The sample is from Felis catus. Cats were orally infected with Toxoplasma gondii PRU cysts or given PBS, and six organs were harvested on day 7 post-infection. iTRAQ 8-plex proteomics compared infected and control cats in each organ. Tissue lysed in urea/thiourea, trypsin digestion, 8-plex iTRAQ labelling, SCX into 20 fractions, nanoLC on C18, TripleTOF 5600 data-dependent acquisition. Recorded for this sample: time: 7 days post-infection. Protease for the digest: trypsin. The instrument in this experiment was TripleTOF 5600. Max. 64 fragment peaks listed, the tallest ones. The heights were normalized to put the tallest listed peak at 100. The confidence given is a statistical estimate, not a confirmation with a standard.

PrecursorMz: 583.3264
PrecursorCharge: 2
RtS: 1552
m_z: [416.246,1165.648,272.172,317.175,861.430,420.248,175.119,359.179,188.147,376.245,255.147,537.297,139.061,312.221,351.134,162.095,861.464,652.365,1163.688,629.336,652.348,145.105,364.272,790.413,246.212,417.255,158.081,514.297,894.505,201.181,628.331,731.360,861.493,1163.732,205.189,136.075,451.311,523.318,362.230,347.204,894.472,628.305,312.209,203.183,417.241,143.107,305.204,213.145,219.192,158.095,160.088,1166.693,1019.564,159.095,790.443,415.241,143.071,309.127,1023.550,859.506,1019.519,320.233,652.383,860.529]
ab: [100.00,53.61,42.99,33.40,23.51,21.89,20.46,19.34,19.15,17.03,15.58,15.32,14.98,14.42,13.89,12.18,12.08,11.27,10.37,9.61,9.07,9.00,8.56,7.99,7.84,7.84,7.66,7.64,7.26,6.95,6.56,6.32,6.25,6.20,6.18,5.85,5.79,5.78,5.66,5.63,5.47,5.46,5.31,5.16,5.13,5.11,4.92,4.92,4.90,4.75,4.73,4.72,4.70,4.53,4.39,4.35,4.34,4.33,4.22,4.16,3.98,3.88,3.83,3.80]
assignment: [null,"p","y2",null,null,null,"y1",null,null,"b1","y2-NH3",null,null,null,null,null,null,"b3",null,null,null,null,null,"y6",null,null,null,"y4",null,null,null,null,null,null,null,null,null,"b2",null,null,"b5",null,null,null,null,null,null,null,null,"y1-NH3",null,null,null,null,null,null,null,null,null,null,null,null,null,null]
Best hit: (itraq8)-AFEIEPR, 98%
Modifications: an iTRAQ 8-plex tag on the N-terminus
Calculated mass: 1164.6446 Da
Bonds covered: 5 of 6
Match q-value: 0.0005
Protein match: PDZ domain-containing protein (GIPC2, A0ABI7XIZ9)
Taxon: Felis catus
Measured neutral mass: 1164.638 Da